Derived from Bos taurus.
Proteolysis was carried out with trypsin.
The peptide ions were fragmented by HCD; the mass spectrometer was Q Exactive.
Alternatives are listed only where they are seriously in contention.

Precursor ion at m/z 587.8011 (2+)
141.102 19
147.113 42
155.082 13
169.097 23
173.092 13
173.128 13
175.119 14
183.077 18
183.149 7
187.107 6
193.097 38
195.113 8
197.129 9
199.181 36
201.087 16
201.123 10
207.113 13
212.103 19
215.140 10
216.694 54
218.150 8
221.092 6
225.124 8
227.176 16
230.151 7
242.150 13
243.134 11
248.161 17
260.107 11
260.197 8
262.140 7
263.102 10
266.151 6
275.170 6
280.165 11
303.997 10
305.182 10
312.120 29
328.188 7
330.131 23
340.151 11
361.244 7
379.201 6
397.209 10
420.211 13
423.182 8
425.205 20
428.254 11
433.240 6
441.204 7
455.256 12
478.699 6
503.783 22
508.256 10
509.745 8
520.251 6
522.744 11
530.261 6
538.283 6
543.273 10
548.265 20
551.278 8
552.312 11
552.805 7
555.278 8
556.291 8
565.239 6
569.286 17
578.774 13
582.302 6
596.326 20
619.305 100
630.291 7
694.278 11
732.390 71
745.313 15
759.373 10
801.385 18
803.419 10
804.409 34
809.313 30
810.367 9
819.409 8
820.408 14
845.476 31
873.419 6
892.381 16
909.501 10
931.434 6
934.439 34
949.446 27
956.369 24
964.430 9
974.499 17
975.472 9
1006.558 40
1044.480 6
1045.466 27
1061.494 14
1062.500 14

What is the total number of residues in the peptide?
The peptide is 11 residues long.

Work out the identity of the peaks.
y1	147.113
y2	218.150
y3	305.182
y4	420.211
y5	548.265
y6	619.305
y7	732.390
y8	845.476
b2	201.087
b3	330.131
b5	556.291
y2-NH3	201.123
y5-H2O	530.261
b2-H2O	183.077
b3-H2O	312.120
b4-H2O	425.205
b5-H2O	538.283
a2	173.092

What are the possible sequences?
#1 EAELLAQDSAK 0.99

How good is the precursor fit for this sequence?
The m/z calculates to 587.8011, so the error is -0.1 ppm.

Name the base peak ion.
What appears at m/z 619.305 is y6, namely the last 6 residues (AQDSAK), charge 1+.